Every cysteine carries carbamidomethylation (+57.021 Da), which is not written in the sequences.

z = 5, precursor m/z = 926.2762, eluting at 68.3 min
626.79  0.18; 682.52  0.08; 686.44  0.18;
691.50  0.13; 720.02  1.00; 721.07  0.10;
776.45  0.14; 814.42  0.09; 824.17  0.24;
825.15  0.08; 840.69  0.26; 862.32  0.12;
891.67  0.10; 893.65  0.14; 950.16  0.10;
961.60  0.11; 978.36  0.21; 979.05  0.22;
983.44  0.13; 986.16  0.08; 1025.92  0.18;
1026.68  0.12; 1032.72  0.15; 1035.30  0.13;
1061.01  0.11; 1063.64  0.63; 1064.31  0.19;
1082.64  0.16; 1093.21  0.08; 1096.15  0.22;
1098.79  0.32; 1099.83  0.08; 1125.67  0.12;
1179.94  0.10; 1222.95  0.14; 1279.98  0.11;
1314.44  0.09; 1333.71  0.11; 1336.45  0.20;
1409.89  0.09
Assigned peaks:
m/z 686.44: y6
m/z 814.42: y7 +Q
m/z 961.60: y8 +F
m/z 691.50: y11++ +EYK
m/z 720.02: y12++ +G
m/z 776.45: y13++ +L
m/z 840.69: y14++ +Q
m/z 1035.30: y17++ +LFE
m/z 1179.94: y19++ +CE
m/z 986.16: y24+++
m/z 1333.71: b11
m/z 893.65: b15++
m/z 950.16: b16++ +I
m/z 1279.98: b21++
m/z 891.67: b22+++ +L
Candidates, best first:
- VFDEFKPLVEEPQNLIKQN(deam)CELFEQLGEYKFQN(deam)ALLVR - very low, 20%
- VFDEFKPLVEEPQNLIKQNCELFEQ(deam)LGEYKFQN(deam)ALLVR - very low, 20%
- VFDEFKPLVEEPQNLIKQNCELFEQLGEYKFQN(deam)ALLVR with an M+1 precursor - very low, 10%
- VFDEFKPLVEEPQN(deam)LIKQNCELFEQLGEYKFQN(deam)ALLVR - very low, 10%
Measured neutral mass: 4626.345 Da

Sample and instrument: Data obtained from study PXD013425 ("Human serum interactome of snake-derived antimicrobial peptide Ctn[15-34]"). The sample was prepared from Homo sapiens. Proteins were proteolysed with trypsin. Acquisition: CID on LTQ Orbitrap Velos. Fragment m/z values are accurate only to about 0.5.